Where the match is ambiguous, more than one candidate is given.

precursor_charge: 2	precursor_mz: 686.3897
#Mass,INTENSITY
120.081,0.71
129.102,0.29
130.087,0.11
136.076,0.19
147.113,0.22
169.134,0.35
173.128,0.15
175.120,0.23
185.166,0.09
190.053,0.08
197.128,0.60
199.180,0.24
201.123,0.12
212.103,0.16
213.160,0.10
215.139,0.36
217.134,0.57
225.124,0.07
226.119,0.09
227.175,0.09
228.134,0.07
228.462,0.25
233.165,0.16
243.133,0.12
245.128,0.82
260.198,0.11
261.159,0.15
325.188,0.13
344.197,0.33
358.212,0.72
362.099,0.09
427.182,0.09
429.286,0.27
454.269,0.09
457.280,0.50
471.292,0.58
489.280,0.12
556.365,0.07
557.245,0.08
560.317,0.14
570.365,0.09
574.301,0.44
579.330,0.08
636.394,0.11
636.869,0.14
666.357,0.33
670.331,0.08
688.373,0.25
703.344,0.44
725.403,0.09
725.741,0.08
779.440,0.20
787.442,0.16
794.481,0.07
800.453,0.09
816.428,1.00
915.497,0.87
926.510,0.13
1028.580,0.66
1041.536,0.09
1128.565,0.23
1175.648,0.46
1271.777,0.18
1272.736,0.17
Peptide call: VPFLVLECPNLK
Match probability: 0.99
Modified residues: none | Formula: C65H106N14O16S | Matched intensity: 72% | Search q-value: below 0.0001 | Measured neutral mass: 1370.765 Da | Stretches of unproven order: V1-P2, P9-N10
Peak assignments:
m/z 147.113: y1
m/z 260.198: y2
m/z 471.292: y4
m/z 574.301: y5
m/z 703.344: y6
m/z 816.428: y7
m/z 915.497: y8
m/z 1028.580: y9
m/z 1175.648: y10
m/z 197.128: b2
m/z 344.197: b3
m/z 457.280: b4
m/z 129.102: y1-18
m/z 130.087: y1-17
m/z 454.269: y4-17
m/z 169.134: a2
m/z 429.286: a4
m/z 185.166: int LV-28
m/z 212.103: int PN
m/z 213.160: int LV
m/z 215.139: int LE-28
m/z 217.134: int PF-28
m/z 225.124: int LE-18
m/z 228.134: int NL
m/z 233.165: int FL-28
m/z 243.133: int LE
m/z 245.128: int PF
m/z 261.159: int FL
m/z 325.188: int PNL
m/z 358.212: int PFL
m/z 570.365: int PFLVL
m/z 120.081: immonium F

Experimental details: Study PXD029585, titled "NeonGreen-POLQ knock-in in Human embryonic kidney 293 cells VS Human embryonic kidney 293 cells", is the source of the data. The origin of the sample is Homo sapiens. Conditions of this sample: strain: HEK-293T; material: nuclear extract; extract: mNeonGreen-Trap immunoprecipitation. Proteolysis: trypsin. Instrument: Orbitrap Exploris 480, HCD.